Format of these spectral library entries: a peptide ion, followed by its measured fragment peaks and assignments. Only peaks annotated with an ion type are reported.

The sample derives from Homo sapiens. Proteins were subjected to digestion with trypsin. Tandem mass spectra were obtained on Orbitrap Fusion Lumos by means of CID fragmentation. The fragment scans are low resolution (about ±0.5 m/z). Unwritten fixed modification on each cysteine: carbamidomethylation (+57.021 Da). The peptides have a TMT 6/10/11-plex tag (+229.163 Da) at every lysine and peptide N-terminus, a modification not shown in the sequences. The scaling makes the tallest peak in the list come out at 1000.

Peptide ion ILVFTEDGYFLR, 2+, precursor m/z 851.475
- 343.1 ... 159 b1+
- 456.4 ... 273 b2+
- 555.4 ... 272 b3+
- 598.4 ... 161 y4+
- 655.5 ... 1000 y5+
- 702.3 ... 179 b4+
- 803.5 ... 165 b5+
- 842.3 ... 203 precursor-H2O++
- 1000.6 ... 123 y8+
- 1047.7 ... 772 b7+
- 1147.4 ... 240 y9+
- 1246.5 ... 207 y10+
- 1267.6 ... 132 b9+
- 1359.7 ... 435 y11+
- 1360.6 ... 210 y11+ isotope
Confidence: secure

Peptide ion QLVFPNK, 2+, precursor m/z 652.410
- 330.2 ... 88 a1+
- 358.2 ... 329 b1+
- 376.2 ... 202 y1+
- 377.1 ... 39 y1+ isotope
- 443.3 ... 68 a2+
- 471.3 ... 479 b2+
- 473.3 ... 52 y2-NH3+
- 490.3 ... 72 y2+
- 542.4 ... 68 a3+
- 569.3 ... 50 y3-H2O+
- 570.3 ... 829 b3+
- 571.2 ... 117 b3+ isotope
- 587.4 ... 1000 y3+
- 588.5 ... 98 y3+ isotope
- 643.7 ... 557 precursor-H2O++
- 689.4 ... 81 a4+
- 717.6 ... 706 b4+
- 734.4 ... 873 y4+
- 735.4 ... 119 y4+ isotope
- 833.7 ... 437 y5+
- 928.4 ... 78 b6+
- 946.8 ... 420 y6+
Confidence: secure

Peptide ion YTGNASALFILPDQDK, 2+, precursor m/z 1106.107
- 376.3 ... 219 y1+
- 393.2 ... 33 b1+
- 491.2 ... 31 y2+
- 494.3 ... 28 b2+
- 551.3 ... 28 b3+
- 602.3 ... 75 y3-NH3+
- 619.3 ... 330 y3+
- 620.1 ... 38 y3+ isotope
- 665.2 ... 97 b4+
- 708.4 ... 41 a5+
- 734.3 ... 41 y4+
- 736.4 ... 114 b5+
- 823.3 ... 153 b6+
- 831.4 ... 1000 y5+
- 832.4 ... 106 y5+ isotope
- 894.4 ... 244 b7+
- 944.7 ... 627 y6+
- 990.6 ... 30 b8-NH3+
- 1007.7 ... 444 b8+
- 1057.6 ... 213 y7+
- 1058.7 ... 77 y7+ isotope
- 1097.3 ... 28 precursor-H2O++
- 1204.8 ... 329 y8+
- 1239.8 ... 28 a10+
- 1267.7 ... 598 b10+
- 1268.7 ... 151 b10+ isotope
- 1317.8 ... 135 y9+
- 1318.8 ... 44 y9+ isotope
- 1363.6 ... 41 b11-NH3+
- 1380.8 ... 635 b11+
- 1381.7 ... 214 b11+ isotope
- 1388.7 ... 107 y10+
- 1475.8 ... 104 y11+
- 1476.7 ... 35 y11+ isotope
- 1546.8 ... 56 y12+
- 1592.9 ... 219 b13+
- 1593.9 ... 57 b13+ isotope
- 1717.9 ... 35 y14+
- 1819.0 ... 84 y15+
- 1835.9 ... 188 b15+
- 1836.9 ... 73 b15+ isotope
Confidence: secure

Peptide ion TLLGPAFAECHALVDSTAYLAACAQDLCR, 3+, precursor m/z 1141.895
- 557.4 ... 139 b3+
- 714.1 ... 425 b11++
- 749.7 ... 949 b12++
- 762.4 ... 189 y6+
- 782.6 ... 113 b6+
- 806.3 ... 954 b13++
- 855.8 ... 638 b14++
- 913.4 ... 1000 b15++
- 922.5 ... 295 y7+
- 929.7 ... 109 b7+
- 956.7 ... 134 b16++ or y26+++
- 993.5 ... 469 y8+
- 994.5 ... 215 y8+ isotope
- 1064.5 ... 577 y9+
- 1129.7 ... 143 b9+
- 1177.6 ... 339 y10+
- 1178.7 ... 239 y10+ isotope
- 1180.5 ... 161 b20++
- 1216.1 ... 155 b21++
- 1289.7 ... 196 b10+
- 1290.6 ... 165 b10+ isotope
- 1340.6 ... 373 y11+
- 1341.6 ... 290 y11+ isotope
- 1411.7 ... 251 y12+
- 1412.7 ... 174 y12+ isotope
- 1434.6 ... 154 y26++
- 1512.7 ... 129 y13+
- 1513.7 ... 113 y13+ isotope
- 1599.8 ... 246 y14+
- 1600.8 ... 264 y14+ isotope
- 1714.8 ... 242 y15+
- 1813.9 ... 131 y16+
- 1814.9 ... 138 y16+ isotope
Confidence: secure

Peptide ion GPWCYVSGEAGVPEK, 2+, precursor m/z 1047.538
- 376.3 ... 183 y1+
- 505.3 ... 28 y2+
- 542.3 ... 42 a3+
- 570.3 ... 34 b3+
- 584.3 ... 24 y3-H2O+
- 602.4 ... 1000 y3+
- 603.4 ... 118 y3+ isotope
- 701.4 ... 49 y4+
- 730.4 ... 90 b4+
- 758.5 ... 126 y5+
- 829.5 ... 178 y6+
- 865.4 ... 65 a5+
- 893.4 ... 154 b5+
- 958.6 ... 31 y7+
- 964.6 ... 51 a6+
- 992.7 ... 311 b6+
- 1079.6 ... 90 b7+
- 1136.7 ... 44 b8+
- 1201.7 ... 76 y10+
- 1202.5 ... 23 y10+ isotope
- 1237.5 ... 25 a9+
- 1265.6 ... 225 b9+
- 1266.6 ... 65 b9+ isotope
- 1336.6 ... 145 b10+
- 1337.5 ... 50 b10+ isotope
- 1364.8 ... 80 y11+
- 1393.6 ... 236 b11+
- 1394.5 ... 75 b11+ isotope
- 1464.8 ... 126 a12+
- 1492.8 ... 890 b12+
- 1493.8 ... 185 b12+ isotope
- 1524.7 ... 33 y12+
- 1718.8 ... 85 b14+
- 1719.8 ... 34 b14+ isotope
- 1807.9 ... 22 y14+
Confidence: secure

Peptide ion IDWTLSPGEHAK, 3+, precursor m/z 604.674
- 292.7 ... 212 y3++
- 376.3 ... 396 y1+
- 377.2 ... 87 y1+ isotope
- 434.3 ... 1000 y6++
- 447.3 ... 471 y2+
- 448.3 ... 67 y2+ isotope
- 458.3 ... 168 b2+
- 473.3 ... 114 b6++
- 477.9 ... 242 y7++
- 584.3 ... 383 y3+
- 585.4 ... 100 y3+ isotope
- 674.6 ... 108 b10-H2O++
- 678.0 ... 157 y10++
- 683.6 ... 344 b10++
- 718.9 ... 223 b11++
- 770.7 ... 131 y5+
- 858.5 ... 192 b5+
- 867.4 ... 173 y6+
- 945.6 ... 435 b6+
- 946.6 ... 134 b6+ isotope
- 1228.6 ... 119 b9+
- 1229.6 ... 69 b9+ isotope
Confidence: secure